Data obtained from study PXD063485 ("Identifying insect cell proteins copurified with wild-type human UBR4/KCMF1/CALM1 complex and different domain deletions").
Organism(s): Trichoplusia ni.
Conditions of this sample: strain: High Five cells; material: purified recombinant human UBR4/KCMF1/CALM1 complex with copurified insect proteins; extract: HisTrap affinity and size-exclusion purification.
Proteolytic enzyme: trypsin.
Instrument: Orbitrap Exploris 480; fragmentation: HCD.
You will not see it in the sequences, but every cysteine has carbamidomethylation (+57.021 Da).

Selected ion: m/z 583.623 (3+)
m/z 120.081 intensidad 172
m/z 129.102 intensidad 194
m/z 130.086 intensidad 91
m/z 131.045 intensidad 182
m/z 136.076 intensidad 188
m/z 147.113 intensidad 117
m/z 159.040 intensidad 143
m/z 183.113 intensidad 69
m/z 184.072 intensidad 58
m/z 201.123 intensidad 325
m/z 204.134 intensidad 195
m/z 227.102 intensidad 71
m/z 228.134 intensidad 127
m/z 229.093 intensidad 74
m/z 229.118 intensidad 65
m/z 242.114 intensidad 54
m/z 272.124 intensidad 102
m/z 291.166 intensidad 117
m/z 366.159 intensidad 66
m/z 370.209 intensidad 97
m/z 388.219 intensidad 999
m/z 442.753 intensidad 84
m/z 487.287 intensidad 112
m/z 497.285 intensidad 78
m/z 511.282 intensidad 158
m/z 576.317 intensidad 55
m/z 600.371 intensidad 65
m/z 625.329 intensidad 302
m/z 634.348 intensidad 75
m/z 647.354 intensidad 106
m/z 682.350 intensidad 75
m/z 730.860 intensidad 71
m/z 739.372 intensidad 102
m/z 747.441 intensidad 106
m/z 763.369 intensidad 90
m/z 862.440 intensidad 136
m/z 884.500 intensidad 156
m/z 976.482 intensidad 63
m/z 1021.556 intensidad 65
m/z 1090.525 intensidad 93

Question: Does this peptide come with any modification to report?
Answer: Yes, modified as follows: carbamylation on the N-terminus.

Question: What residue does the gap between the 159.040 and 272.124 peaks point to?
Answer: The peaks are 113.084 apart, matching leucine or isoleucine (L/I) with residue mass 113.084.

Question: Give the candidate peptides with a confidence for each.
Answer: [Carbamyl]-DLNNPMHHFLVPSGK
Probability correct: 0.90

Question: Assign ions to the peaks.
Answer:
| m/z | ion |
|---|---|
| 147.113 | y1 |
| 204.134 | y2 |
| 291.166 | y3 |
| 388.219 | y4 |
| 487.287 | y5 |
| 600.371 | y6 |
| 747.441 | y7 |
| 884.500 | y8 |
| 442.753 | y8 2+ |
| 1021.556 | y9 |
| 511.282 | y9 2+ |
| 625.329 | y11 2+ |
| 682.350 | y12 2+ |
| 739.372 | y13 2+ |
| 159.040 | b1 |
| 272.124 | b2 |
| 129.102 | y1-H2O |
| 130.086 | y1-NH3 |
| 370.209 | y4-H2O |
| 730.860 | y13-NH3 2+ |
| 131.045 | a1 |
| 228.134 | internal-LN |
| 229.093 | internal-NN |
| 242.114 | internal-PSG |
| 366.159 | internal-PMH |
| 497.285 | internal-HFLV |
| 763.369 | internal-PMHHFL |
| 120.081 | immonium F |

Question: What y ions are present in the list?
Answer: y1, y2, y3, y4, y5, y6, y7, y8, y9, y11, y12 and y13.

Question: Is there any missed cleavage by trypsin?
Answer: Count: 0.